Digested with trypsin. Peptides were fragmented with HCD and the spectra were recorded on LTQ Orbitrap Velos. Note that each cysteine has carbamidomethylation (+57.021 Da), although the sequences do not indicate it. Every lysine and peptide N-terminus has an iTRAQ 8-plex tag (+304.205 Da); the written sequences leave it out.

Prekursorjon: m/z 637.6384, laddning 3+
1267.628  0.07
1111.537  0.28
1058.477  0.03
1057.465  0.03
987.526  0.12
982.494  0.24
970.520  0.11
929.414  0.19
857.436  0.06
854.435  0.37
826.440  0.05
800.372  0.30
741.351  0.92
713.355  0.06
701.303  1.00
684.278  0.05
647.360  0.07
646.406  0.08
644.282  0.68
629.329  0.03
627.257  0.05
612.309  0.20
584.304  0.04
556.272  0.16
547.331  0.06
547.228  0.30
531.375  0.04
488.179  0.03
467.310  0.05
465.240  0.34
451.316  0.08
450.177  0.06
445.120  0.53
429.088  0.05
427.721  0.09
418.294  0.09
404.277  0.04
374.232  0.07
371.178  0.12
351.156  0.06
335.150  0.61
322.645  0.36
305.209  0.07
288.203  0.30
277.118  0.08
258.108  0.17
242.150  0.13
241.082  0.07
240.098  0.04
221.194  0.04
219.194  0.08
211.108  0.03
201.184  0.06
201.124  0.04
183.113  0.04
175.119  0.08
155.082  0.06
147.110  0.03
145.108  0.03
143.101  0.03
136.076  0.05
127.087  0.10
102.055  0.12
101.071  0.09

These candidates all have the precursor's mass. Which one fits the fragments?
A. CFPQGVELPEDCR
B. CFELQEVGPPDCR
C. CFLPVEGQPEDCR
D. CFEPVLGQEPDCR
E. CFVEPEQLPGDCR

Final answer: B, CFELQEVGPPDCR.

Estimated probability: 0.99
Peak annotations: 101.071 imm Q; 102.055 imm E; 127.087 GP-CO internal; 155.082 GP internal; 175.119 y_1+; 240.098 QE-H2O internal; 242.150 LQ internal; 258.108 QE internal; 277.118 FE internal; 305.209 intact tag; 322.645 y_5++; 335.150 y_2+; 351.156 y_6++; 450.177 y_3+; 465.240 b_1+; 547.228 y_4+; 612.309 b_2+; 627.257 y_5-NH3+; 644.282 y_5+; 684.278 y_6-NH3+; 701.303 y_6+; 713.355 a_3+; 741.351 b_3+; 800.372 y_7+; 826.440 a_4+; 854.435 b_4+; 929.414 y_8+; 982.494 b_5+; 1057.465 y_9+; 1058.477 y_9+ M+1; 1111.537 b_6+; 1267.628 b_8+
Probable co-eluting peptide: LEVPEDLR, 2+, precursor 637.87. Ions: 288.203 y_2+; 547.331 b_2+; 629.329 y_5+; 646.406 b_3+; 857.436 y_7+; 987.526 b_6+